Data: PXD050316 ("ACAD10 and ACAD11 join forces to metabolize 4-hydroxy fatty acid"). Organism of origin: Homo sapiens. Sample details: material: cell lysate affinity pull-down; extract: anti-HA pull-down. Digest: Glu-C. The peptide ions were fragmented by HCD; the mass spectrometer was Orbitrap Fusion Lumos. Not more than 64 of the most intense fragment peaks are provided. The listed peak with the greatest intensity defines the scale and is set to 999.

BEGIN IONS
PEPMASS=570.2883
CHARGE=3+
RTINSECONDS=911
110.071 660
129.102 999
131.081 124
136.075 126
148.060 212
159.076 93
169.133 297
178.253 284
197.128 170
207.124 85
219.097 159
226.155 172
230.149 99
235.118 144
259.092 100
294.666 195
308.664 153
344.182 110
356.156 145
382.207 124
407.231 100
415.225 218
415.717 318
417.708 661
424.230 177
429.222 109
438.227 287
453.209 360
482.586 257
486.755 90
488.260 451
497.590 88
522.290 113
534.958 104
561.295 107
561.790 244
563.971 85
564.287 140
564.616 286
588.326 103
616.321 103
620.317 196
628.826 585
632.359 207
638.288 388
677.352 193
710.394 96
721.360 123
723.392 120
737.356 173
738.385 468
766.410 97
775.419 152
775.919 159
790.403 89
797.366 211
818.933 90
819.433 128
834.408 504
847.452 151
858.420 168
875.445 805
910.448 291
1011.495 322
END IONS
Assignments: 148.060 = y1 | 219.097 = y2 | 356.156 = y3 | 453.209 = y4 | 638.288 = y6 | 737.356 = y7 | 834.408 = y8 | 417.708 = y8²⁺ | 738.385 = b6 | 875.445 = b7 | 438.227 = b7²⁺ | 486.755 = b8²⁺ | 628.826 = b11²⁺ | 677.352 = b12²⁺ | 721.360 = b6-NH3 | 858.420 = b7-NH3 | 429.222 = b7-H2O²⁺ | 620.317 = b11-NH3²⁺ | 710.394 = a6 | 847.452 = a7 | 564.287 = precursor-H2O³⁺ | 564.616 = precursor-NH3³⁺ | 169.133 = internal PV-CO | 197.128 = internal PV | 207.124 = internal HP-CO | 235.118 = internal HP | 382.207 = internal PVAN | 616.321 = internal PVANPH | 110.071 = immonium H
Ranked matches:
  QDQRPLHPVANPHAE	0.99
PTMs: none
Monoisotopic mass: 1707.8441 Da
Matched intensity: 54%
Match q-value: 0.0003